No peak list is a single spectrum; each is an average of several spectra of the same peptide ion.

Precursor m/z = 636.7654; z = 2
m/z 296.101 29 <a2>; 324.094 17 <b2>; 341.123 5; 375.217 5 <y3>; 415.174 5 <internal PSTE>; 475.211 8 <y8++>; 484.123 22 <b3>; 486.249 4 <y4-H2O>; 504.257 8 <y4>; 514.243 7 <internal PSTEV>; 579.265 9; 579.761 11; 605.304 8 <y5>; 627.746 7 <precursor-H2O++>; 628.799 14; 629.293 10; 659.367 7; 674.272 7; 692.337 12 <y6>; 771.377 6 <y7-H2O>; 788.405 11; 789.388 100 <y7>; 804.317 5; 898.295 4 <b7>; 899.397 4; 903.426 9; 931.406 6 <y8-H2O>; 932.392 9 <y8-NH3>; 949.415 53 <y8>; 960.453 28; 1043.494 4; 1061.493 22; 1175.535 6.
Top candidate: C(cam)YC(cam)PSTEVEK
Assignment confidence: firm, 99%
Modified residues: carbamidomethylation on C1 and carbamidomethylation on C3 | Theoretical neutral mass: 1271.5162 Da | Backbone bonds with an ion: 6 of 9 | Stretches of unproven order: C1-Y2, V8-K10

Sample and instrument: Source organism: Zea mays. These are CID spectra.